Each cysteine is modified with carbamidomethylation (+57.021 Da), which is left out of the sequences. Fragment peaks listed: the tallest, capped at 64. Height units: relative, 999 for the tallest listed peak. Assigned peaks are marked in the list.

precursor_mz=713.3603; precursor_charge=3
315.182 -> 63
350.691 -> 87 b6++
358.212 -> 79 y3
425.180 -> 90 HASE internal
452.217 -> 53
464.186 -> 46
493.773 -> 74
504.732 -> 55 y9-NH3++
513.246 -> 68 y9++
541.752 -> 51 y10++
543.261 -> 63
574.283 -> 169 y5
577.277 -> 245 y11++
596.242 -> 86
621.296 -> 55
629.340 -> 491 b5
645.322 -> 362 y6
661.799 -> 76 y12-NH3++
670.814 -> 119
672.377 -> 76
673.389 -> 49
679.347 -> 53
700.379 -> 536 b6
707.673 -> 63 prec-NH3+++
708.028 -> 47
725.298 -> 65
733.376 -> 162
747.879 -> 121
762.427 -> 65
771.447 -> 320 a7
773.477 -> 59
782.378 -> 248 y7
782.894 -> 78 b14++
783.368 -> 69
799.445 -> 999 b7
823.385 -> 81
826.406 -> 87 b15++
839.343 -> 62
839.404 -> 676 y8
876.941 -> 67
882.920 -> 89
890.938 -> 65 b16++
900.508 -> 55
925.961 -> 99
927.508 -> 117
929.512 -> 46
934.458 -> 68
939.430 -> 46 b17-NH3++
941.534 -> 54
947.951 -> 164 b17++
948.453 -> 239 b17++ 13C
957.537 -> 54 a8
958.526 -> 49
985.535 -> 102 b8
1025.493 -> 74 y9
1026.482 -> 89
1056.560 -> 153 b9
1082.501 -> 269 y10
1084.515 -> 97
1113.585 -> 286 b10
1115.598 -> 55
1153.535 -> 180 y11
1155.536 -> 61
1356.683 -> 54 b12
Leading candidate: RFPVEAVWAGWGHASENPK
How sure: 99%
Mods: none
Explained intensity: 73%
Bond coverage: 13 of 18
Measured neutral mass: 2137.059 Da
Stretches of unproven order: R1-E5, P18-K19

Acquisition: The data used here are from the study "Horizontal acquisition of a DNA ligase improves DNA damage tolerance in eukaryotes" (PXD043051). The sample comes from Adineta vaga. Digestion enzyme: trypsin. Instrument used: timsTOF Pro.